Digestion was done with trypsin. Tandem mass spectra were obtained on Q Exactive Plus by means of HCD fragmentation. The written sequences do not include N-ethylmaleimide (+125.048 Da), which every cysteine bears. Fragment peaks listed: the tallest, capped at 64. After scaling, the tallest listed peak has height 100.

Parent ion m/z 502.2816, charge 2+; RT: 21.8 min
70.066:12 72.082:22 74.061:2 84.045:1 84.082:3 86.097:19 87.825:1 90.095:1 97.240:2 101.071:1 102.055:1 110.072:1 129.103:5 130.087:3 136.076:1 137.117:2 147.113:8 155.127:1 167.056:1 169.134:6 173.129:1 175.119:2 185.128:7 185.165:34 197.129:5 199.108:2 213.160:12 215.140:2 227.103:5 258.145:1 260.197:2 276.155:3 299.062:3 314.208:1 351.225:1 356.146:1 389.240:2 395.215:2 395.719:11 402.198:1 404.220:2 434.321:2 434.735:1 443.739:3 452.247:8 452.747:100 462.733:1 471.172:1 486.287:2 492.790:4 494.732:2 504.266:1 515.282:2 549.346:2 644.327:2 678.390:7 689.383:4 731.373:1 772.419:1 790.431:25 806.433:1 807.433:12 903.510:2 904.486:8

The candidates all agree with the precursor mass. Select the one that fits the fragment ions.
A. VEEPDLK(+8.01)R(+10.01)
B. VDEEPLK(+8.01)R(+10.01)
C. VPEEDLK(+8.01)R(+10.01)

C. The b and y ions that match come to 5 for A, 4 for B and 9 for C.

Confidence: very high, 99%
Fragment matches:
  452.75 y(7)++
  72.08 Imm-V
  86.10 Imm-L/I
  70.07 Imm-P
  807.43 y(6)+
  904.49 y(7)+
  678.39 y(5)+
  185.13 y(1)+
  169.13 a(2)+
  197.13 b(2)+
  227.10 int PE
  443.74 y(7)-H2O++
  434.32 y(3)+
  404.22 y(6)++
  549.35 y(4)+
  199.11 int PE-CO
  395.22 y(6)-H2O++
  84.05 Imm-E-H2O
  356.15 int PEE
  102.06 Imm-E
  471.17 int PEED